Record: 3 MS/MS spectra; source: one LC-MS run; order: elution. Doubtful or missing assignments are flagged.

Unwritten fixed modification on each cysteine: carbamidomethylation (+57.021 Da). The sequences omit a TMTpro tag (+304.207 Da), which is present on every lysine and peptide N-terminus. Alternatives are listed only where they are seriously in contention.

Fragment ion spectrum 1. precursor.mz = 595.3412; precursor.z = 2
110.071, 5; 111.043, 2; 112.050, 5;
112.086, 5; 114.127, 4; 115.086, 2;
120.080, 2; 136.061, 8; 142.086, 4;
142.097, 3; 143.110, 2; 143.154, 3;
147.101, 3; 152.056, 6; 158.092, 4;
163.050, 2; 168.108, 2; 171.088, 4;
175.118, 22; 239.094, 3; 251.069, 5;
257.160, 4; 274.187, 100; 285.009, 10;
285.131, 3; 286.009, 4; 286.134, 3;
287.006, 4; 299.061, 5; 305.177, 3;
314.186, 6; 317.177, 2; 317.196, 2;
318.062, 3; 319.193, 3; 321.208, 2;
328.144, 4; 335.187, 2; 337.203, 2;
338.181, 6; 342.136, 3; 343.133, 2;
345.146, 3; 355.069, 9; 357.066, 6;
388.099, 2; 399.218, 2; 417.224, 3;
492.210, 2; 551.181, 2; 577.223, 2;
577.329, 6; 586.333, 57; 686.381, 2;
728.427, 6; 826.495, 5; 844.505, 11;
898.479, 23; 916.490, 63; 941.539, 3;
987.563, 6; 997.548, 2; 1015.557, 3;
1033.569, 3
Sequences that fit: none found
Precursor neutral mass: 1188.668 Da

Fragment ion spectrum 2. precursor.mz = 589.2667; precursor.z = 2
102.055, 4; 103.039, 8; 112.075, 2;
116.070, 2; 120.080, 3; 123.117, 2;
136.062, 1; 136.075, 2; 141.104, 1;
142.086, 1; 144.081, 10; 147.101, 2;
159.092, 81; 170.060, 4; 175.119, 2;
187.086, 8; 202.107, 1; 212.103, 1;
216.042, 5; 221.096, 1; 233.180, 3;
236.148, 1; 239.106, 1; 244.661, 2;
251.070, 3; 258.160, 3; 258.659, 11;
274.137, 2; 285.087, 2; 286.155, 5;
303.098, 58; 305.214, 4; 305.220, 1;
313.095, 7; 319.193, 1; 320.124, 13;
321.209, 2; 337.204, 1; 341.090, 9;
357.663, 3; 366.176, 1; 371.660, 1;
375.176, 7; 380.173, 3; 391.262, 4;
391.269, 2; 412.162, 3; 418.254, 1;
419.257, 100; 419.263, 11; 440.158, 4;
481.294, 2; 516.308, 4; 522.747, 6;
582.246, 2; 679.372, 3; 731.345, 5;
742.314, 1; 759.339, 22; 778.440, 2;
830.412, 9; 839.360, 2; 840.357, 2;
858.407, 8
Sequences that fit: unknown
Precursor neutral mass: 1176.519 Da

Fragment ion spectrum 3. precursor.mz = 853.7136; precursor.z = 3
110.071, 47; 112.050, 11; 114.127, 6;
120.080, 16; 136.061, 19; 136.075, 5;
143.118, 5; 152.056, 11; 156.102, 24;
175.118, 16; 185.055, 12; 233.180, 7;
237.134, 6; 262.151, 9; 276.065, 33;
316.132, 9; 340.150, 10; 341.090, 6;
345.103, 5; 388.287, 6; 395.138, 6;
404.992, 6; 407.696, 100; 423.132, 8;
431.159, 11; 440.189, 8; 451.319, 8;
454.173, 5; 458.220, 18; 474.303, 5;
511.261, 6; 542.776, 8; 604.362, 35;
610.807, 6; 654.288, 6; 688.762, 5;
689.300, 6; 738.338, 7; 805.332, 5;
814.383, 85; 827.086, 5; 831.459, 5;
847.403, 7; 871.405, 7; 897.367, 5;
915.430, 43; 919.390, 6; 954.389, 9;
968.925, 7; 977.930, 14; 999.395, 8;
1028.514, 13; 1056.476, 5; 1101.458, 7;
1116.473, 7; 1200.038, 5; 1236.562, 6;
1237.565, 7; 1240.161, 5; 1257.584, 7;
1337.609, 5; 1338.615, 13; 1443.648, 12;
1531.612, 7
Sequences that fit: unidentified
Precursor neutral mass: 2558.119 Da

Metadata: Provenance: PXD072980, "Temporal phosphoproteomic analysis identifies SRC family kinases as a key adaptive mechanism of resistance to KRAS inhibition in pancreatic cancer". Organism: Homo sapiens. The study asks how KRAS-mutant pancreatic cancer cells adapt to (K)RAS inhibitors, using temporal phosphotyrosine profiling after treatment of cell lines and patient-derived models. Treatment time points are multiplexed with TMT, so each run holds several conditions of one model. Recorded for this sample: material: pancreatic cancer cells. Cleavage enzyme: trypsin. These are HCD spectra acquired on Orbitrap Exploris 480.